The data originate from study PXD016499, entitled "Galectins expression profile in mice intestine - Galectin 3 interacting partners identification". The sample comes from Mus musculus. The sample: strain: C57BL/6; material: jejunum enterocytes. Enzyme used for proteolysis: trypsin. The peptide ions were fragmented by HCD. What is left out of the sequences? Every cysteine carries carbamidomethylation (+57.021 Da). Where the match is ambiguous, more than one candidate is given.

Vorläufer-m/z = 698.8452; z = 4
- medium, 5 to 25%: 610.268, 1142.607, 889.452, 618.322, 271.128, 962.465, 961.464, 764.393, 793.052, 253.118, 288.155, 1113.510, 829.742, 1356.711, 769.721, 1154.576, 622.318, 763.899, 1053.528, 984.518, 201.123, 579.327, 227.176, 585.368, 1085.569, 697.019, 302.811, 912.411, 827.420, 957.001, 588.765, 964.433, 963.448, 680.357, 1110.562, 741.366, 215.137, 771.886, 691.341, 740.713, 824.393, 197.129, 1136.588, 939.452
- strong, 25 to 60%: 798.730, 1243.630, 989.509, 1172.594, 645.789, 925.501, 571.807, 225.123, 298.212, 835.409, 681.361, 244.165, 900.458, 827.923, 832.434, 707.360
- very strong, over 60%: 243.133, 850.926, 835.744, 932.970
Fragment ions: 579.327 y4, 707.360 y11++, 763.899 y12++, 832.434 y13++, 889.452 y14++, 932.970 y15++, 622.318 y15+++, 989.509 y16++, 1053.528 y17++, 1110.562 y18++, 740.713 y18+++, 769.721 y19+++, 798.730 y20+++, 271.128 b2, 962.465 y7-NH3, 253.118 b2-H2O, 243.133 a2, 288.155 internal-ISS
Peptide call: [Acetyl]-DLQSSNQLSNHISSLFREDQIYR
Assignment confidence: 0.30